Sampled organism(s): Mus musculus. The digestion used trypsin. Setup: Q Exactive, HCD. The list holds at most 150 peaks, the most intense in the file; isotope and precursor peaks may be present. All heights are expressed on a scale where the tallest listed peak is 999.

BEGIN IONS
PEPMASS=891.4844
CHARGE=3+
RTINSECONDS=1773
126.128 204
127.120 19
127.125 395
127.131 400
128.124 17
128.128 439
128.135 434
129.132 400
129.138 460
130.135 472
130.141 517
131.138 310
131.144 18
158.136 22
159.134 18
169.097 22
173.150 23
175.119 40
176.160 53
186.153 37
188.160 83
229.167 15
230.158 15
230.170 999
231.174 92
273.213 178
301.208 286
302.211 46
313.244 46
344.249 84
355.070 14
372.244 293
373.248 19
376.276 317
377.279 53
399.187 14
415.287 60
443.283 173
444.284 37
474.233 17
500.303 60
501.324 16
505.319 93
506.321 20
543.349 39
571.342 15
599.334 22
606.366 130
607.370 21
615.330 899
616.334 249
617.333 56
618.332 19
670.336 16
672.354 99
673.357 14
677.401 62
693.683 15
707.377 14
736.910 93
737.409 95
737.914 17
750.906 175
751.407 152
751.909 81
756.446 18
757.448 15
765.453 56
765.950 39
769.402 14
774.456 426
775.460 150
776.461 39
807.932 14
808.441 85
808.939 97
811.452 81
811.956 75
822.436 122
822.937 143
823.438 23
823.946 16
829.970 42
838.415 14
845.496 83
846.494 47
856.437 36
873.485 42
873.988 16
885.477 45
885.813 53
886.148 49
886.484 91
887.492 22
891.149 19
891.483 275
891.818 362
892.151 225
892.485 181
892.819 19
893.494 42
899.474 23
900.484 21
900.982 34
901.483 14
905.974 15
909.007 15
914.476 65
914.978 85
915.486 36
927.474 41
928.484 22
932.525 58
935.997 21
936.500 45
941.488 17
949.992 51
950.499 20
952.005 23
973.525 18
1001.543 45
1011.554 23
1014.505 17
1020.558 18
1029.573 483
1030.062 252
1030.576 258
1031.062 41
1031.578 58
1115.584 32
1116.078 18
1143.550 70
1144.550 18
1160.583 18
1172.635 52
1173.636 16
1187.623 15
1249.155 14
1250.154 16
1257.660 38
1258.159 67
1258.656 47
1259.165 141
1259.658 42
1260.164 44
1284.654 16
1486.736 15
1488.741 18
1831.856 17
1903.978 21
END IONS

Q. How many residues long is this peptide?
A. The peptide is 21 residues long.

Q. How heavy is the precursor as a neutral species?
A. Taking the proton mass 1.00728 off the m/z and then multiplying by 3 gives 2671.431 Da.

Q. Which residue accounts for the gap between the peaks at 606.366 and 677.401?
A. The two peaks differ by 71.035; this matches alanine (A), residue mass 71.037.

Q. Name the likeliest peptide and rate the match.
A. [TMT6plex]-AAAGDGPSASEK[TMT6plex]E[Methyl]PSAPATEK[TMT6plex] 0.90

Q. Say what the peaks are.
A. {"126.128": "reporter ion", "127.120": "reporter ion", "127.125": "reporter ion", "127.131": "reporter ion", "128.124": "reporter ion", "128.128": "reporter ion", "128.135": "reporter ion", "129.132": "reporter ion", "129.138": "reporter ion", "130.135": "reporter ion", "130.141": "reporter ion", "131.138": "reporter ion", "131.144": "reporter ion", "169.097": "int. AP", "230.170": "cleaved tag", "231.174": "cleaved tag 13C", "273.213": "a1", "301.208": "b1", "302.211": "b1 13C", "344.249": "a2", "372.244": "b2", "373.248": "b2 13C", "376.276": "y1", "377.279": "y1 13C", "399.187": "int. E[Methyl]PSA", "415.287": "a3", "443.283": "b3", "444.284": "b3 13C", "500.303": "b4", "501.324": "int. K[TMT6plex]E[Methyl]", "505.319": "y2", "506.321": "y2 13C", "606.366": "y3", "607.370": "y3 13C", "615.330": "b5", "616.334": "b5 13C", "617.333": "b5 13C2", "618.332": "b5 13C3", "672.354": "b6", "673.357": "b6 13C", "677.401": "y4", "750.906": "b12^2", "751.407": "b12^2 13C", "751.909": "b12^2 13C2", "756.446": "y5-H2O", "757.448": "y5-H2O 13C", "765.453": "y10^2", "765.950": "y10^2 13C", "769.402": "b7", "774.456": "y5", "775.460": "y5 13C", "776.461": "y5 13C2", "822.436": "b13^2", "822.937": "b13^2 13C", "823.438": "b13^2 13C2", "823.946": "b13^2 13C3", "829.970": "y11^2", "845.496": "y6", "846.494": "y6 13C", "856.437": "b8", "873.485": "y12^2", "873.988": "y12^2 13C", "885.477": "precursor-H2O^3", "885.813": "precursor-H2O^3 13C", "886.148": "precursor-H2O^3 13C2", "886.484": "precursor-H2O^3 13C3", "891.483": "precursor^3", "891.818": "precursor^3 13C", "892.151": "precursor^3 13C2", "892.485": "precursor^3 13C3", "899.474": "a9", "900.484": "a9 13C", "901.483": "a9 13C2", "909.007": "y13^2", "914.476": "b15^2", "914.978": "b15^2 13C", "915.486": "b15^2 13C2", "927.474": "b9", "928.484": "b9 13C", "932.525": "y7", "941.488": "b16-NH3^2", "949.992": "b16^2", "950.499": "b16^2 13C", "1014.505": "b10", "1020.558": "y16-H2O^2", "1029.573": "y8", "1030.576": "y8 13C", "1031.578": "y8 13C2", "1115.584": "y18^2", "1116.078": "y18^2 13C", "1143.550": "b11", "1144.550": "b11 13C", "1172.635": "y9", "1173.636": "y9 13C"}

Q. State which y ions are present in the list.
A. y1, y2, y3, y4, y5, y6, y7, y8, y9, y10, y11, y12, y13 and y18.

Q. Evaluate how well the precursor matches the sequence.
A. m/z calculated: 891.4831. Resulting error: +1.5 ppm.

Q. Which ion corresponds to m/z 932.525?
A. The peak at m/z 932.525 is assigned to y7, which represents the last 7 residues (SAPATEK), charge 1+.